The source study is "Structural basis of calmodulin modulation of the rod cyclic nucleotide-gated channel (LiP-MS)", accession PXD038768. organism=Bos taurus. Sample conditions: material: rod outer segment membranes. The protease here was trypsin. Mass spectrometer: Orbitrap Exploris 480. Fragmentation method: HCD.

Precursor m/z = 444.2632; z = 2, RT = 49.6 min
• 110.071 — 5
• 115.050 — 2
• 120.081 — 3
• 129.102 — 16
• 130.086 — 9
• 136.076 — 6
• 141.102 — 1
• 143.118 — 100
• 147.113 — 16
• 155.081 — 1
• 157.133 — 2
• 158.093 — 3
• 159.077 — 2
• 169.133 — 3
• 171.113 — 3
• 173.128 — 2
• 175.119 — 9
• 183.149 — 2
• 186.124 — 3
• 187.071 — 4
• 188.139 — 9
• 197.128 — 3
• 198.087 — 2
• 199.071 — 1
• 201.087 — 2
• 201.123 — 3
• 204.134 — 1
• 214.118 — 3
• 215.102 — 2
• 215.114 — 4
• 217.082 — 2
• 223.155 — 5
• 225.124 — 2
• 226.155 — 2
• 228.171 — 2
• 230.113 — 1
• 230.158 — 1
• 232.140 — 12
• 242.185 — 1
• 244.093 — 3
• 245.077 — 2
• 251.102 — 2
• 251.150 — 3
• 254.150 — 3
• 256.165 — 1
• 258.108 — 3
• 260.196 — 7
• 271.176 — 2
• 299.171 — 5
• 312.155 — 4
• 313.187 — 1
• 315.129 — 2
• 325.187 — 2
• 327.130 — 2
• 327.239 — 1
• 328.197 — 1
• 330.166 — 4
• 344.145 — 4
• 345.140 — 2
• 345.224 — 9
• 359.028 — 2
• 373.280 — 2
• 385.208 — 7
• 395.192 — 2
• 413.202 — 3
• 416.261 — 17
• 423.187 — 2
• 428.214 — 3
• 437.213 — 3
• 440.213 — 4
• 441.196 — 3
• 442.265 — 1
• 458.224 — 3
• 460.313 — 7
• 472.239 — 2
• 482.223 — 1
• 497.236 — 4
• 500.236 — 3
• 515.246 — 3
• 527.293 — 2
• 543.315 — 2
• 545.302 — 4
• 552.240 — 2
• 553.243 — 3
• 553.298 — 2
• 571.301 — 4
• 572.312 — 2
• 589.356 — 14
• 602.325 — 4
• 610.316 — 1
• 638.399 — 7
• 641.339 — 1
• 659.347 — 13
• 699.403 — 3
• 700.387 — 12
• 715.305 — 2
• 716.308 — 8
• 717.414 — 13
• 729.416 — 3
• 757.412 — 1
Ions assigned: {"147.11": "y1 +K", "260.20": "y2 +I", "373.28": "y3 +L", "460.31": "y4 +S", "589.36": "y5 +E", "717.41": "y6 +Q", "171.11": "b1 +(+57.02)-L", "299.17": "b2 +Q", "428.21": "b3 +E", "515.25": "b4 +S", "129.10": "y1-18", "130.09": "y1-17", "242.19": "y2-18", "699.40": "y6-18", "700.39": "y6-17", "497.24": "b4-18", "610.32": "b5-18", "143.12": "a1", "271.18": "a2", "173.13": "int SL-28", "199.07": "int ES-18", "201.12": "int SL", "217.08": "int ES", "230.11": "int QE-28", "258.11": "int QE", "312.16": "int ESL-18", "327.13": "int QES-18", "330.17": "int ESL", "345.14": "int QES", "458.22": "int QESL"}
Proposed peptide: (+57.02)-LQESLIK
Estimated confidence: 90%
Competing matches: -
Monoisotopic mass: 886.5124 Da
Backbone bonds with an ion: 6 of 6
Stretches of unproven order: none